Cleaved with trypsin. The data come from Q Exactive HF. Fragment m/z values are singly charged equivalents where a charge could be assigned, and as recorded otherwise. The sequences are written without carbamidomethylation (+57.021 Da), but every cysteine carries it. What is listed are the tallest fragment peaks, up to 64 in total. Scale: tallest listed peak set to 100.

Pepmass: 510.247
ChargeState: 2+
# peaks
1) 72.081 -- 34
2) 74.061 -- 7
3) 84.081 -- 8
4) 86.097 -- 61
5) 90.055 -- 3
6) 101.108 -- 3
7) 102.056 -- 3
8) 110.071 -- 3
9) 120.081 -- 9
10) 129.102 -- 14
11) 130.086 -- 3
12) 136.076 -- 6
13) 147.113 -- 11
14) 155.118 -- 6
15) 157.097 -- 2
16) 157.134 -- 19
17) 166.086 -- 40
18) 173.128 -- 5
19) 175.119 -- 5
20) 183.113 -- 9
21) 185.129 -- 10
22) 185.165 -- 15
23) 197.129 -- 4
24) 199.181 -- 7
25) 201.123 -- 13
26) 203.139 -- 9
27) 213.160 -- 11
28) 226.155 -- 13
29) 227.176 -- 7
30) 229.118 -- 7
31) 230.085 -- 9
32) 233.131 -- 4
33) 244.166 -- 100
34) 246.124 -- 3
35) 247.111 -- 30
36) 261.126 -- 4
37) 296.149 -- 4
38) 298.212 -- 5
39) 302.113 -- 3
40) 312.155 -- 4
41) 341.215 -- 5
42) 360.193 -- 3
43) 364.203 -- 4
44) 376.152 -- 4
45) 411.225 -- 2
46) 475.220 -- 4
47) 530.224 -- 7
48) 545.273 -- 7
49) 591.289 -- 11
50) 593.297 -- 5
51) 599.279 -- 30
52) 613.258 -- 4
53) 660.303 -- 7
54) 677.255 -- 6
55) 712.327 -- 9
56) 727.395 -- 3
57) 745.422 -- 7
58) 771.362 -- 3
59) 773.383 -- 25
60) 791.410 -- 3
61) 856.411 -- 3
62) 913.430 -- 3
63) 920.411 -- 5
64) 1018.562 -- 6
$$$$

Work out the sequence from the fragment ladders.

Precursor record: m/z 510.247 | charge 2+ | neutral mass 1018.479 Da.

Take water plus a proton (19.018) as the start and read the y series from the C-terminus:
y1 147.113: +128.095 = K
y2 244.166: +97.053 = P
y4 545.273: +301.107 = a gap that fits D + W (order open)
y5 660.303: +115.030 = D
y6 773.383: +113.080 = L/I
y7 920.411: +147.028 = M(+15.99)
Intact peptide (MH+) less the final y ion: 99.08 = V

b series from the N-terminal end, starting value H+ (1.007):
b2 247.111: +246.104 = a gap that fits M(+15.99) + V (order open)
b3 360.193: +113.082 = L/I
b4 475.220: +115.027 = D

Reading, N- to C-terminus: VM(+15.99)LD[301.107 Da]PK (unresolved stretches are given as masses). Each L may be isoleucine.

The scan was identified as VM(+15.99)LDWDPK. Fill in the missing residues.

WD accounts for the 301.107 gap (calc. 301.106).
The peptide's calculated mass is 1018.479 Da.

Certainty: confident, 99%
Fragment assignments:
244.17,y2+
86.10,imm. L/I
72.08,imm. V
247.11,b2+
773.38,y6+
129.10,y1-H2O+
226.16,y2-H2O+
201.12,internal LD-CO
147.11,y1+
183.11,b2-CH4SO+
712.33,b6-CH4SO+
84.08,imm. K-NH3
229.12,internal LD
660.30,y5+
545.27,y4+
530.22,internal LDWD
920.41,y7+
376.15,internal M(+15.99)LD
475.22,b4+
261.13,internal M(+15.99)L
233.13,internal M(+15.99)L-CO
360.19,b3+
302.11,internal DW
130.09,y1-NH3+
101.11,imm. K
411.23,b4-CH4SO+